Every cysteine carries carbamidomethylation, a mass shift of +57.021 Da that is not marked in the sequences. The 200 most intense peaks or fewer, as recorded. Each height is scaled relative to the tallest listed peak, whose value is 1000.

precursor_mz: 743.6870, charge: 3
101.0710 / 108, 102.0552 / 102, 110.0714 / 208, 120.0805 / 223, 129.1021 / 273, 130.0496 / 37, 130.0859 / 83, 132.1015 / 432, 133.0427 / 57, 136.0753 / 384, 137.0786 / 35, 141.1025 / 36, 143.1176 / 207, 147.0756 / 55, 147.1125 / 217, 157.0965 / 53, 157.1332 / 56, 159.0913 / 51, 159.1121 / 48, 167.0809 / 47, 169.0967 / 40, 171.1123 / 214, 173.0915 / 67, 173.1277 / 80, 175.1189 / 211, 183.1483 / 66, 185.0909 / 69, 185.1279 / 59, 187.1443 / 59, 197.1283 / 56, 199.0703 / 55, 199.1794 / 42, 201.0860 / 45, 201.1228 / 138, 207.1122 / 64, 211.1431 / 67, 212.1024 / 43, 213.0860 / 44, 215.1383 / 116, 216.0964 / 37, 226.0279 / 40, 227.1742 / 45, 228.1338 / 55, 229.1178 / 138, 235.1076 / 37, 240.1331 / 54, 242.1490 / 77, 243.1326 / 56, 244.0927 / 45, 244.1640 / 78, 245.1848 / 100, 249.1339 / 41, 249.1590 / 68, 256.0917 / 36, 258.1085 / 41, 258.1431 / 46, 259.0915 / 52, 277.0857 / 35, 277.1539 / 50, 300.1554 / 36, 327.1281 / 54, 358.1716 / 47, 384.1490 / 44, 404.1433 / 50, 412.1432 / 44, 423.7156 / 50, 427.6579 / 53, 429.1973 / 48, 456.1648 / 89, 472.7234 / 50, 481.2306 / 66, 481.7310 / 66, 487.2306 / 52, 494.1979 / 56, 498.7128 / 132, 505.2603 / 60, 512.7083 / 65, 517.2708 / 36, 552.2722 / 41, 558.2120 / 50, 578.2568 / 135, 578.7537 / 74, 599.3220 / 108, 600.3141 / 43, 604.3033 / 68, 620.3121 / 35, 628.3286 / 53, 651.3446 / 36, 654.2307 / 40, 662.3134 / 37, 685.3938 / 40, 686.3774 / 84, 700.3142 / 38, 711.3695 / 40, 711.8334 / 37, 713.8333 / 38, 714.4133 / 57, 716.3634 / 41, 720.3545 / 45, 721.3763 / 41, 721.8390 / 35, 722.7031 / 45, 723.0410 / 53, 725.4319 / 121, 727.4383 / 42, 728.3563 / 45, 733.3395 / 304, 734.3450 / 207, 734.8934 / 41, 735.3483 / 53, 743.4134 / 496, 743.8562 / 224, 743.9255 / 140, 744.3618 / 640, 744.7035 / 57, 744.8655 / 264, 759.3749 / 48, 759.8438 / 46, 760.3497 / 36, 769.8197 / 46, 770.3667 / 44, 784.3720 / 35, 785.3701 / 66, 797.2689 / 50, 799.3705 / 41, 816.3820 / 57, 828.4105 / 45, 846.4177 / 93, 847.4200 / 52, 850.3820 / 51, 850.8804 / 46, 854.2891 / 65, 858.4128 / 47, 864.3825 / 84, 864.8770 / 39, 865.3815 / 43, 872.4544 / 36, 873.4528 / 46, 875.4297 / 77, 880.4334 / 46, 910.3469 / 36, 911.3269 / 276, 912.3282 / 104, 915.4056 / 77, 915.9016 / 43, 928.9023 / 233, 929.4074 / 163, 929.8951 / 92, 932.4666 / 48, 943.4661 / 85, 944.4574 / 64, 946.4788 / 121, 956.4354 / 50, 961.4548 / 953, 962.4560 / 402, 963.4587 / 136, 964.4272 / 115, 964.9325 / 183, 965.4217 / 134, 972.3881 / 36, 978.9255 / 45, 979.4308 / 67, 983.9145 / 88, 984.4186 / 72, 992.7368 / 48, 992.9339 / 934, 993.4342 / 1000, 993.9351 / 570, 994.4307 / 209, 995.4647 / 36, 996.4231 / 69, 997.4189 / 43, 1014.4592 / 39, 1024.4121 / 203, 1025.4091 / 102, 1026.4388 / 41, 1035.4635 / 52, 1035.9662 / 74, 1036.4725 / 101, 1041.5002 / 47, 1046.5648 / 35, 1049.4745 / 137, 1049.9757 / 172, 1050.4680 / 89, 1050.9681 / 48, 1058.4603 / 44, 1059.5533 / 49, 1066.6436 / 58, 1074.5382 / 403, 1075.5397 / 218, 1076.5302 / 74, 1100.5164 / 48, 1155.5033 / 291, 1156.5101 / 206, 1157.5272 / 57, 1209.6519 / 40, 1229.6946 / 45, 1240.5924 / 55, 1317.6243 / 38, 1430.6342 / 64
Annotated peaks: immonium E 102.06; immonium H 110.07; b2-NH3^2+ 120.08; y1 132.10; immonium C(cam) 133.04; int(GL-CO) 143.12; int(PS-CO) 157.10; int(PS-H2O) 167.08; int(GL) 171.11; int(EA-CO) 173.09; int(LP-CO) 183.15; int(PS) 185.09; int(EA) 201.09; int(LD-CO) 201.12; b4-NH3^2+ 207.11; int(LP) 211.14; int(EL-CO) 215.14; y2-H2O 227.17; int(LD) 229.12; int(AGL) 242.15; int(EL) 243.13; y2 245.18; int(EAG) 258.11; b7-H2O^2+ 358.17; b8^2+ 423.72; b9^2+ 481.23; b9^2+ 13C 481.73; int(PSGDH) 494.20; b5 517.27; y11^2+ 578.26; y11^2+ 13C 578.75; b6 604.30; int(PSGDHC) 654.23; y6 662.31; b7 733.34; b7 13C 734.35; b7 13C2 735.35; b15^2+ 784.37; y7 799.37; b8-H2O 828.41; b16^2+ 864.38; b16^2+ 13C 864.88; b16^2+ 13C2 865.38; b17^2+ 928.90; b17^2+ 13C 929.41; b9 961.45; b9 13C 962.46; b9 13C2 963.46; b18^2+ 964.43; b18^2+ 13C 964.93; b19^2+ 992.93; b19^2+ 13C 993.43; b19^2+ 13C2 993.94; b19^2+ 13C3 994.43; b20^2+ 1049.47; b20^2+ 13C 1049.98; b20^2+ 13C2 1050.47; b20^2+ 13C3 1050.97; y10 1058.46; b10 1074.54; b10 13C 1075.54; y11 1155.50; y11 13C 1156.51
Likeliest peptide: RVSSSSELDLPSGDHCEAGLL (0.99)
Mods: only the fixed ones
Molecular formula: C91H149N27O36S
Mass error: +0.6 ppm
Intensity explained: 51%
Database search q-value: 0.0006
Source protein: Unconventional myosin-XVIIIa (MYO18A, Q92614)
Location: 1065-1085
Precursor neutral mass: 2228.039 Da
Specificity: one end was not made by the enzyme
Residues whose order the peaks leave open: R1-S5, S12-D14

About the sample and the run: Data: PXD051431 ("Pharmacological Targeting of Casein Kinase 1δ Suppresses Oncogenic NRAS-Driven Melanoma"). The sample analysed here came from Homo sapiens. Sample details: material: cells; treatment: bait: FLAG-S-USP46; extract: tandem affinity purification (anti-FLAG then S-protein). The protease used was trypsin. These are HCD spectra acquired on Q Exactive.